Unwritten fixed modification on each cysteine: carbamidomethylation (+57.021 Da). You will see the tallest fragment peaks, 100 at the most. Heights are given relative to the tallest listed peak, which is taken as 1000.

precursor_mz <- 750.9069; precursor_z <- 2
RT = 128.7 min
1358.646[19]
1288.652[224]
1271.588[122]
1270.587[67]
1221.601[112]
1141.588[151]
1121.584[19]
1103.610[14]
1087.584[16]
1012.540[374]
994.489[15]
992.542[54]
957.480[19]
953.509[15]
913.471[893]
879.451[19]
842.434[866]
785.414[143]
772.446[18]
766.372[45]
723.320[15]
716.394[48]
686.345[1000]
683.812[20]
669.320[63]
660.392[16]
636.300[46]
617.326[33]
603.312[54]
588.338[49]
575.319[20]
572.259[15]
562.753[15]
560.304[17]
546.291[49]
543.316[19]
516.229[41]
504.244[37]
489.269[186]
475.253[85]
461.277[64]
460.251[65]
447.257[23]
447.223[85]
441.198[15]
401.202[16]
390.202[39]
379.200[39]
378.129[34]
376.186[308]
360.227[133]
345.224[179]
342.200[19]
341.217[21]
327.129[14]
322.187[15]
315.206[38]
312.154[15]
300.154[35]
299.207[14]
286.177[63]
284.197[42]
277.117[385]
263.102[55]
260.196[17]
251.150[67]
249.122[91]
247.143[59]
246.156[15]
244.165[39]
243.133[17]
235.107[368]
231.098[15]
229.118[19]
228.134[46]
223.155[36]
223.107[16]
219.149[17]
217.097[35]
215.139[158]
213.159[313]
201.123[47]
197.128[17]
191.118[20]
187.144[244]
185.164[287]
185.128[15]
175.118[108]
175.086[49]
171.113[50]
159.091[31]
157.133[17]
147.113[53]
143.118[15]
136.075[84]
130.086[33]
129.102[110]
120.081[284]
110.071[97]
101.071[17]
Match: IVFEVAGVPEDVAR
Confidence: 0.99
Calculated mass: 1499.7984 Da
Precursor mass error: +0.6 ppm
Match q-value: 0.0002
Precursor neutral mass: 1499.799 Da
Interpreted peaks: 175.118 = y1; 246.156 = y2; 345.224 = y3; 460.251 = y4; 686.345 = y6; 785.414 = y7; 842.434 = y8; 913.471 = y9; 1012.540 = y10; 1141.588 = y11; 1288.652 = y12; 213.159 = b2; 360.227 = b3; 489.269 = b4; 588.338 = b5; 716.394 = b7; 669.320 = y6-NH3; 185.164 = a2; 461.277 = a4; 143.118 = int(VA-CO); 171.113 = int(VA); 197.128 = int(VP); 201.123 = int(EV-CO); 219.149 = int(VF-CO); 228.134 = int(VAG); 229.118 = int(EV); 247.143 = int(VF); 249.122 = int(FE-CO); 277.117 = int(FE); 300.154 = int(EVA); 376.186 = int(VFE); 441.198 = int(VPED); 447.223 = int(FEVA); 475.253 = int(VFEV); 120.081 = imm F

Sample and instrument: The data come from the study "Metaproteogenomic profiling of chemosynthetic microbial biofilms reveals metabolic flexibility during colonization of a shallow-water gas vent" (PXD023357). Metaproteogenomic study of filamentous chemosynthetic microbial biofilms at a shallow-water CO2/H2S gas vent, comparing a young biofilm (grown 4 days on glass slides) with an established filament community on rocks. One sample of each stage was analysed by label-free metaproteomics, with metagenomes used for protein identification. Conditions of this sample: organism: microbial mat metagenome (Epsilon- and Gammaproteobacteria); material: filamentous microbial biofilm; setting: shallow-water marine gas vent, about 3 m depth; extract: total protein, Laemmli buffer and urea, in-gel trypsin digest; method: label-free nanoLC-MS/MS, C18, Q Exactive HF, data-dependent acquisition. The protease used was trypsin.